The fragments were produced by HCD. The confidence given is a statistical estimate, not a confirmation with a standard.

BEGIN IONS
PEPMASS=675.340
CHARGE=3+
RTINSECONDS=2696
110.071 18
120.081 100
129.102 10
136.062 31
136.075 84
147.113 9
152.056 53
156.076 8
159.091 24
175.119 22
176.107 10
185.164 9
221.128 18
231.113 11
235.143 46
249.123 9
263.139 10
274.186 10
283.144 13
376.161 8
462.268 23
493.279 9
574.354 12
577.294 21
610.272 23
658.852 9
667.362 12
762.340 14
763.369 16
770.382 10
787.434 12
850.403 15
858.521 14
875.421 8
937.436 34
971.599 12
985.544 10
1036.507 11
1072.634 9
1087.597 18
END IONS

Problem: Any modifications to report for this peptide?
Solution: None.

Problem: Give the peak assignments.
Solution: [(175.119, "y1"), (274.186, "y2"), (462.268, "y4"), (577.294, "y5"), (763.369, "y6"), (850.403, "y7"), (937.436, "y8"), (1036.507, "y9"), (762.340, "b7"), (875.421, "b8"), (120.081, "imm(F)"), (159.091, "imm(W)")]

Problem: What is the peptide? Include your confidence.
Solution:
#1 SPNTSQFLLVSSWDTSVR (0.99)

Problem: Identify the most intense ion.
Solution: The peak at m/z 120.081 is the ion imm(F), which here means the immonium ion of phenylalanine.

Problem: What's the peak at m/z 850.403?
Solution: The peak at m/z 850.403 is y7: the last 7 residues (SWDTSVR), charge 1+.

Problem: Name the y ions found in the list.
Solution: y1, y2, y4, y5, y6, y7, y8 and y9.

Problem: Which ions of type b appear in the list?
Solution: b7 and b8.